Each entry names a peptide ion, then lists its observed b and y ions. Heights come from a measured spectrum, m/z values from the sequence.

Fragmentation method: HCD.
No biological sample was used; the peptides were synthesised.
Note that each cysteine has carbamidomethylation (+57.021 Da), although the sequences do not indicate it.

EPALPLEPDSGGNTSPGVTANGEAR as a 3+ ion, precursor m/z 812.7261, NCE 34
> 1163.558:2 <b12>
> 1159.570:3 <y12>
> 1058.522:17 <y11>
> 971.490:100 <y10>
> 874.438:23 <y9>
> 817.416:9 <y8>
> 750.403:8 <b7>
> 718.348:42 <y7>
> 621.361:3 <b6>
> 617.300:15 <y6>
> 546.263:7 <y5>
> 486.249:18 <y10 2+>
> 432.220:6 <y4>
> 411.224:12 <b4>
> 375.199:2 <y3>
> 298.140:8 <b3>
> 246.156:12 <y2>
> 227.103:3 <b2>
> 175.119:17 <y1>

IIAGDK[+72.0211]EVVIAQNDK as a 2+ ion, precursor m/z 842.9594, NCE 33
> 1458.743:43 <y13>
> 1387.706:26 <y12>
> 1330.685:6 <y11>
> 1215.658:17 <y10>
> 1015.542:43 <y9>
> 997.556:5 <b9>
> 898.488:6 <b8>
> 886.499:46 <y8>
> 799.420:3 <b7>
> 787.431:66 <y7>
> 786.417:5 <y14 2+>
> 729.875:3 <y13 2+>
> 688.362:72 <y6>
> 575.278:100 <y5>
> 504.241:28 <y4>
> 470.261:5 <b5>
> 376.183:34 <y3>
> 298.213:10 <b3>
> 262.140:10 <y2>
> 227.175:73 <b2>
> 147.113:15 <y1>

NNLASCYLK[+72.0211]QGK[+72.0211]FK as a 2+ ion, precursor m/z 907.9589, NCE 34
> 1155.641:12 <y8>
> 992.578:27 <y7>
> 879.493:41 <y6>
> 679.377:30 <y5>
> 551.319:43 <y4>
> 494.297:13 <y3>
> 413.214:9 <b4>
> 342.177:65 <b3>
> 294.181:24 <y2>
> 229.093:100 <b2>
> 147.113:23 <y1>

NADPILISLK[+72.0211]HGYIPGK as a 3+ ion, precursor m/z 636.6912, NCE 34
> 1397.815:6 <y12>
> 1284.731:10 <y11>
> 1171.647:20 <y10>
> 1084.615:3 <y9>
> 971.531:8 <y8>
> 804.480:6 <y14 2+>
> 771.415:13 <y7>
> 755.953:2 <y13 2+>
> 699.411:8 <y12 2+>
> 642.869:5 <y11 2+>
> 634.356:8 <y6>
> 586.327:10 <y10 2+>
> 577.334:3 <y5>
> 542.811:3 <y9 2+>
> 486.269:2 <y8 2+>
> 414.271:4 <y4>
> 386.211:3 <y7 2+>
> 301.187:100 <y3>
> 301.114:12 <b3>
> 204.134:14 <y2>
> 186.087:44 <b2>
> 147.113:17 <y1>

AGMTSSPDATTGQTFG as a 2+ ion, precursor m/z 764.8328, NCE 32
> 1400.600:1 <y14>
> 1205.510:6 <b13>
> 1081.480:1 <y11>
> 1077.452:5 <b12>
> 1020.430:6 <b11>
> 994.448:14 <y10>
> 919.383:13 <b10>
> 818.335:9 <b9>
> 711.331:9 <y7>
> 632.271:4 <b7>
> 610.283:4 <y6>
> 535.218:10 <b6>
> 509.235:9 <y5>
> 452.214:3 <y4>
> 448.186:5 <b5>
> 361.154:21 <b4>
> 324.155:14 <y3>
> 260.106:16 <b3>
> 223.108:100 <y2>
> 129.066:13 <b2>

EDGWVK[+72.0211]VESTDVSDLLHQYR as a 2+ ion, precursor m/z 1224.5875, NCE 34
> 1861.929:32 <y15>
> 1661.813:54 <y14>
> 1562.745:86 <y13>
> 1433.702:64 <y12>
> 1417.648:8 <b12>
> 1346.670:25 <y11>
> 1245.622:21 <y10>
> 1130.595:61 <y9>
> 1031.527:37 <y8>
> 944.495:9 <y7>
> 829.468:100 <y6>
> 787.362:19 <b6>
> 716.384:32 <y5>
> 603.300:52 <y4>
> 587.246:21 <b5>
> 488.178:39 <b4>
> 466.241:37 <y3>
> 338.182:22 <y2>
> 302.098:37 <b3>
> 245.077:11 <b2>
> 175.119:29 <y1>

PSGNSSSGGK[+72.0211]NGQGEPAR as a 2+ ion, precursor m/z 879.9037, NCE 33
> 714.353:100 <y7>
> 657.331:11 <y6>
> 529.273:32 <y5>
> 356.156:39 <b4>
> 343.209:79 <y3>
> 185.092:29 <b2>
> 175.119:29 <y1>

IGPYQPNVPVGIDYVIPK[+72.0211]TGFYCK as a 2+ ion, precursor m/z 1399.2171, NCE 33
> 1164.617:40 <b21 2+>
> 869.452:85 <b8>
> 674.297:50 <y5>
> 559.287:100 <b5>
> 431.229:45 <b4>
> 268.166:68 <b3>
> 147.113:77 <y1>

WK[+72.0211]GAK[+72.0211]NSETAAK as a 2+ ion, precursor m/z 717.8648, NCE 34
> 1248.643:18 <y11>
> 1217.580:15 <b10>
> 1048.527:100 <y10>
> 991.505:12 <y9>
> 920.468:12 <y8>
> 916.452:9 <b7>
> 829.420:6 <b6>
> 720.352:15 <y7>
> 715.377:4 <b5>
> 624.825:10 <y11 2+>
> 606.309:10 <y6>
> 515.261:5 <b4>
> 444.224:16 <b3>
> 390.235:11 <y4>
> 387.203:15 <b2>
> 289.187:7 <y3>
> 218.150:11 <y2>
> 147.113:13 <y1>

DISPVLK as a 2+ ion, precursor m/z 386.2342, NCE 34
> 656.434:1 <y6>
> 543.350:98 <y5>
> 456.318:45 <y4>
> 359.265:15 <y3>
> 328.721:2 <y6 2+>
> 316.150:2 <b3>
> 272.179:2 <y5 2+>
> 260.197:100 <y2>
> 229.118:26 <b2>
> 228.663:8 <y4 2+>
> 147.113:50 <y1>

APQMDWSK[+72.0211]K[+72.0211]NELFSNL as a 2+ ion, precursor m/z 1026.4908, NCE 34
> 1572.736:12 <b12>
> 1459.652:39 <b11>
> 1330.610:13 <b10>
> 1216.567:50 <b9>
> 1036.531:5 <y8>
> 1016.451:59 <b8>
> 860.406:6 <b13 2+>
> 816.334:24 <b7>
> 755.383:5 <y11 2+>
> 730.330:100 <b11 2+>
> 729.302:62 <b6>
> 665.808:5 <b10 2+>
> 608.787:12 <b9 2+>
> 543.223:58 <b5>
> 480.245:12 <y4>
> 428.196:22 <b4>
> 333.177:25 <y3>
> 297.156:31 <b3>
> 246.145:42 <y2>
> 169.097:13 <b2>
> 132.102:9 <y1>